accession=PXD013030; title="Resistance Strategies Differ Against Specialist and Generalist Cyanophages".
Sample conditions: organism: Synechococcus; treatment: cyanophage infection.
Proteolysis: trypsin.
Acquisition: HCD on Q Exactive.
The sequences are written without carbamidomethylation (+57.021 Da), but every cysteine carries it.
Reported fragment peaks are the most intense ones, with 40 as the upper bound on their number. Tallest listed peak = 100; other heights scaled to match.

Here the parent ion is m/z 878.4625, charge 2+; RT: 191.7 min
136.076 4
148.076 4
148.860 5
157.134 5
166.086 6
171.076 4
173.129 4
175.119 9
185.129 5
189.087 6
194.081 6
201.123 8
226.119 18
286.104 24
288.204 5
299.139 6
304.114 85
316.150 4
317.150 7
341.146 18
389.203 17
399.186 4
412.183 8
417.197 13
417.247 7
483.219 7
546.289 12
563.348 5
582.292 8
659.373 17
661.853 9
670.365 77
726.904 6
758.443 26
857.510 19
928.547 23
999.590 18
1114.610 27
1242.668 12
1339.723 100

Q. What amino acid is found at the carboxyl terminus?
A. The residue is arginine (R).

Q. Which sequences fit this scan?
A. TSDLPQDAAVVLELER
Confidence in the match: near certain

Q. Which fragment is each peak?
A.
- 175.119: y1
- 417.247: y3
- 546.289: y4
- 659.373: y5
- 758.443: y6
- 857.510: y7
- 928.547: y8
- 999.590: y9
- 1114.610: y10
- 1242.668: y11
- 1339.723: y12
- 670.365: y12²⁺
- 726.904: y13²⁺
- 189.087: b2
- 304.114: b3
- 417.197: b4
- 661.853: y12-NH3²⁺
- 171.076: b2-H2O
- 286.104: b3-H2O
- 399.186: b4-H2O
- 389.203: a4
- 226.119: internal-PQ
- 316.150: internal-SDL
- 341.146: internal-PQD
- 412.183: internal-PQDA
- 483.219: internal-PQDAA
- 582.292: internal-PQDAAV